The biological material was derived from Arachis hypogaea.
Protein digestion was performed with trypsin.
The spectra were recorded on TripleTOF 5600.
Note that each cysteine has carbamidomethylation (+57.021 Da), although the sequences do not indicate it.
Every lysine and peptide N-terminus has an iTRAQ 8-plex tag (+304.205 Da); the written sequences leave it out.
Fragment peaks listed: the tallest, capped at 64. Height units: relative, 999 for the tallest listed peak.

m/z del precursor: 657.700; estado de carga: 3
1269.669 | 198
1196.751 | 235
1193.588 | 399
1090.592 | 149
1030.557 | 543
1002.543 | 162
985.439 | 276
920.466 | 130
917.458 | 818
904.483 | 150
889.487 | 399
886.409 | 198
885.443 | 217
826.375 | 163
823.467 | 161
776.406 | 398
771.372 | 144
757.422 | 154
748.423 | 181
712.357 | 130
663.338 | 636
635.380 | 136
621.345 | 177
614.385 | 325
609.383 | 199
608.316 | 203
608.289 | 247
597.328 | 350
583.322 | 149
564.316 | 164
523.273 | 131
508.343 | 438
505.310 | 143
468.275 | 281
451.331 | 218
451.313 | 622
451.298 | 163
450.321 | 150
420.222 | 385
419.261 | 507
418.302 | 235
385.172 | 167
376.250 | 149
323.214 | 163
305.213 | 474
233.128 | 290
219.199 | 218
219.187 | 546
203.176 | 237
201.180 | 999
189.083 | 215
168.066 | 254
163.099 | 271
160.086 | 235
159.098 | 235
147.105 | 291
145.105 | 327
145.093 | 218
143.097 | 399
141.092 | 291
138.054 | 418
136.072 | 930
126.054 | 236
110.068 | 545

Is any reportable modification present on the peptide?
Nope.

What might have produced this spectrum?
NEDLIPGATFTGK
Chance of being right: 99%
Other possibilities: nothing close

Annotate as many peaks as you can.
451.313 (y1 +K), 508.343 (y2 +G), 609.383 (y3 +T), 419.261 (b1 +N), 663.338 (b3 +ED), 776.406 (b4 +L), 889.487 (b5 +I), 305.213 (cleaved tag)

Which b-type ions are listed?
b1, b3, b4 and b5.

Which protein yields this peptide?
Elongation factor Ts, mitochondrial (EFTS, A0A444YZQ9), residues 139 to 151.

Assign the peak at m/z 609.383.
The signal at m/z 609.383 is annotated y3: the last 3 residues (TGK), charge 1+.